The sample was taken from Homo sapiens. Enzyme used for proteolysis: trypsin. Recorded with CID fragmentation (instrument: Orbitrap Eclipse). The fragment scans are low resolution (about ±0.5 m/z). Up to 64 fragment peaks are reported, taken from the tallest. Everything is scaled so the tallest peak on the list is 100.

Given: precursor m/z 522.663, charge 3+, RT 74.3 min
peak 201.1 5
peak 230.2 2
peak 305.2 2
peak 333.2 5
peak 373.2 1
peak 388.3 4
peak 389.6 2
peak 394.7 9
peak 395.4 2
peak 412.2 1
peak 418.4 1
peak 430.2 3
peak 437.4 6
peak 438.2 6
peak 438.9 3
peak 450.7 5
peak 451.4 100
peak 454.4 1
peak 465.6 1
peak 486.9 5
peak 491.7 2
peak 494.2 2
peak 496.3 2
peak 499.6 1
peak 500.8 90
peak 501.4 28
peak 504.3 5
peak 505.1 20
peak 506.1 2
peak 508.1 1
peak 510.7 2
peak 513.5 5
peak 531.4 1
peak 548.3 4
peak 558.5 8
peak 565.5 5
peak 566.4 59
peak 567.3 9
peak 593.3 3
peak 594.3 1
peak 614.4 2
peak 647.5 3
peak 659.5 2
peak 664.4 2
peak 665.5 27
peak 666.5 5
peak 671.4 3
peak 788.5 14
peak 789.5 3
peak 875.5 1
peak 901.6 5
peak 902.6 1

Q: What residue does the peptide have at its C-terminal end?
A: Lysine, written K.

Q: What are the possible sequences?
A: (+304.21)-LIQEIVDK(+304.21) - 90%

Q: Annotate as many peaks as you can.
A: 333.2 -> y3^2, 394.7 -> b4^2, 451.4 -> y1 or b5^2, 500.8 -> b6^2, 548.3 -> y2-H2O, 558.5 -> b7^2, 566.4 -> y2, 567.3 -> y2+i, 647.5 -> y3-H2O, 665.5 -> y3, 666.5 -> y3+i, 788.5 -> b4, 789.5 -> b4+i, 901.6 -> b5, 902.6 -> b5+i